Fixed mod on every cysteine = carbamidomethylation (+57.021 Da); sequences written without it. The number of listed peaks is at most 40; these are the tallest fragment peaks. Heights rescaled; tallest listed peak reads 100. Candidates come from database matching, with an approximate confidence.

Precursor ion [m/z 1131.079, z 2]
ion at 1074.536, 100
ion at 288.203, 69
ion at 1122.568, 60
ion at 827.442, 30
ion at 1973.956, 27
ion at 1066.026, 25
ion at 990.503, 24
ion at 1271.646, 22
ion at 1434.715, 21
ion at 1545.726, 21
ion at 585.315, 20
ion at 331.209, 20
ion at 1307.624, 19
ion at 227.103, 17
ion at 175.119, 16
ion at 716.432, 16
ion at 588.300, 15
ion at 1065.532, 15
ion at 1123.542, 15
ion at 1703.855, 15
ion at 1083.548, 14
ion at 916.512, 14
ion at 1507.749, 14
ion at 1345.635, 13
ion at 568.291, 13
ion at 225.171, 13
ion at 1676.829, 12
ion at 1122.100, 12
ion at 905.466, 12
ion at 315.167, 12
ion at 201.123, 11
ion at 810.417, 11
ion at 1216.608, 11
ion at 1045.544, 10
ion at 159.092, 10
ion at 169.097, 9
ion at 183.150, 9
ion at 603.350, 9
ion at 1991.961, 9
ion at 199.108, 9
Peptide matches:
1. RIWELEYPEEAEISLDRL - confident
Mods: none; Intensity explained: 63%; Cleavages seen: 10 of 17; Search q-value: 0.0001; Source protein: Protein unc-87 (unc-87, P37806); Position in protein: 548-565; Observed mass: 2260.143 Da; Order not shown by the fragments: R1-I2, W3-E4, L5-E6, P8-E9, A11-E12, S14-D16
Peak identities:
288.203: y2
603.350: y5
716.432: y6
916.512: y8
1045.544: y9
1271.646: y11
1434.715: y12
1676.829: y14
1991.961: y16
585.315: b4
827.442: b6
990.503: b7
1216.608: b9
1345.635: b10
1545.726: b12
1973.956: b16
1065.532: b17++
568.291: b4-NH3
810.417: b6-NH3
1122.568: precursor-NH3++
199.108: PE-CO internal
201.123: IS internal
227.103: PE internal
159.092: imm W
1066.026: b17++ isotope

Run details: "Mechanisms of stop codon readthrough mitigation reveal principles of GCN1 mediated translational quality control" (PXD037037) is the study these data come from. The study's record names Caenorhabditis elegans and Homo sapiens. The enzyme used for digestion was trypsin. Data were collected with HCD fragmentation on Q Exactive HF.